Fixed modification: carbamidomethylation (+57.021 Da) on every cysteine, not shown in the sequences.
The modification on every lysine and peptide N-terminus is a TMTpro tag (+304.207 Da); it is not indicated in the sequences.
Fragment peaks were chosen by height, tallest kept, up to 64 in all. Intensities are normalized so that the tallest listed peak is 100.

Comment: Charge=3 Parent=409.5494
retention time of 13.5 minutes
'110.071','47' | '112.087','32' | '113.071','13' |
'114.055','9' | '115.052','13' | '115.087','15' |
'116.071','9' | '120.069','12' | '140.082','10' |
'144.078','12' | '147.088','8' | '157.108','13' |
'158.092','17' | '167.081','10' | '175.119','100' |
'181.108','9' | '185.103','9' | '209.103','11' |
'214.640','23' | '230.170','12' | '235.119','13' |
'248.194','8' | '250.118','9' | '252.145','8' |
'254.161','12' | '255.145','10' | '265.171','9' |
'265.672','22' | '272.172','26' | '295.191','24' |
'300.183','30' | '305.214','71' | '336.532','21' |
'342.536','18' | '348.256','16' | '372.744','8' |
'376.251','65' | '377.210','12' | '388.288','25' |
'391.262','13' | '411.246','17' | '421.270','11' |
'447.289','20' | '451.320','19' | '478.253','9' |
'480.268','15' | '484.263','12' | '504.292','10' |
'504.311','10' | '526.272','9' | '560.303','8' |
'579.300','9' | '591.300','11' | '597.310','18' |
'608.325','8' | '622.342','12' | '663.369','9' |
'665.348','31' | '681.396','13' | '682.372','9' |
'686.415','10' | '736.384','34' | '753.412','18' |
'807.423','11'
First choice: AAGQS[+79.9663]PRR, probability 0.95
Chemical formula: C41[13C]7H85N16[15N]2O17P | Theoretical neutral mass: 1225.6253 Da | Precursor error: +0.9 ppm | Share of listed intensity explained: 37% | Bond coverage: 5 of 7 | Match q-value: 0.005 | Protein: Tubulin-folding cofactor B (TBCB, Q99426) | Location: 169-176 | Measured neutral mass: 1225.626 Da
Ions assigned: 175.119 -> y(1), 214.640 -> y(3)^2, 376.251 -> b(1), 447.289 -> b(2), 504.311 -> b(3), 157.108 -> y(1)-18, 158.092 -> y(1)-17, 411.246 -> y(3)-17, 682.372 -> y(6)-98, 753.412 -> y(7)-98, 377.210 -> y(7)-98^2, 348.256 -> a(1), 112.087 -> immonium R-17, 305.214 -> whole tag

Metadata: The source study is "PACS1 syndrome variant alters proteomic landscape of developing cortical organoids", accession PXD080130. Taxonomy: Homo sapiens. Sample details: material: cortical organoids. Enzyme: trypsin. The measurements used Orbitrap Fusion Lumos as the mass spectrometer and HCD for fragmentation.